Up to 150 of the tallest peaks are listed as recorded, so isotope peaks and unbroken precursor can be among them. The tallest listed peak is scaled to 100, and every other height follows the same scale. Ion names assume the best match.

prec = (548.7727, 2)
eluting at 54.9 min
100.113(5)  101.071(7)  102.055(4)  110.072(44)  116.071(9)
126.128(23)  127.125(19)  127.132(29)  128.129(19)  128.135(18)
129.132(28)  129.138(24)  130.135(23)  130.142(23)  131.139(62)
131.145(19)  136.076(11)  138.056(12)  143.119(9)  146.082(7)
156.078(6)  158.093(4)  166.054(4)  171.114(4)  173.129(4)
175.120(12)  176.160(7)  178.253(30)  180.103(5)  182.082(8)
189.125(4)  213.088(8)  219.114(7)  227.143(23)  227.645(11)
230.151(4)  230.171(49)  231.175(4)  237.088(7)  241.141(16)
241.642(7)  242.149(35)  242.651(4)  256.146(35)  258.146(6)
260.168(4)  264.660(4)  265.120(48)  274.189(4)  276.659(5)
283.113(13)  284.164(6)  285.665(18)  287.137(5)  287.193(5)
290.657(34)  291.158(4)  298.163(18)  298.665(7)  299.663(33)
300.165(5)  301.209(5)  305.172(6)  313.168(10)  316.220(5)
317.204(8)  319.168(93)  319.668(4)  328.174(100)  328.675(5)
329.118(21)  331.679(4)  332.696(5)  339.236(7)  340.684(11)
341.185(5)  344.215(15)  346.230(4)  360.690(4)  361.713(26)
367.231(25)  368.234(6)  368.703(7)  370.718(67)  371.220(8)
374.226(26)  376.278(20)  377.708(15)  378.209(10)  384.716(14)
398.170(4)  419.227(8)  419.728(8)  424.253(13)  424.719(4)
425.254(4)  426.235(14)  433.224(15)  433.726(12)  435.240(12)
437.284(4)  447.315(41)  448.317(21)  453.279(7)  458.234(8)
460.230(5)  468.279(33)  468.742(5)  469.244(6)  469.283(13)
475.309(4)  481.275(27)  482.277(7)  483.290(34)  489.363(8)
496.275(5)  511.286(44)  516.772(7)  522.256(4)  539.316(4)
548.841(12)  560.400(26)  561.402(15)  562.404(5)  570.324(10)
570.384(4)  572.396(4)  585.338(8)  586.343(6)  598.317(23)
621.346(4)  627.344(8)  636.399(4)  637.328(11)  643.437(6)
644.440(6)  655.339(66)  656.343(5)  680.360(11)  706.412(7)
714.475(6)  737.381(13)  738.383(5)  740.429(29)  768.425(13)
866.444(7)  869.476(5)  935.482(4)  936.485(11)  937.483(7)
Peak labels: no assignments
Candidate peptides: unassigned

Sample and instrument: Species of origin: Desulfitobacterium hafniense DCB-2. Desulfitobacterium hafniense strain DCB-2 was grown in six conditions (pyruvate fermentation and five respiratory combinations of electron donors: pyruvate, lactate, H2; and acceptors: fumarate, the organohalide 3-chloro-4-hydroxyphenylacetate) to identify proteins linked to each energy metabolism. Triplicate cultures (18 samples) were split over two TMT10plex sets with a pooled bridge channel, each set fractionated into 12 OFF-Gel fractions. Recorded for this sample: strain: DCB-2; material: cells; extract: OFF-Gel peptide fraction; fraction: 09. The digestion used trypsin. The fragmentation method was HCD, and the measurements were made on Orbitrap Fusion Lumos.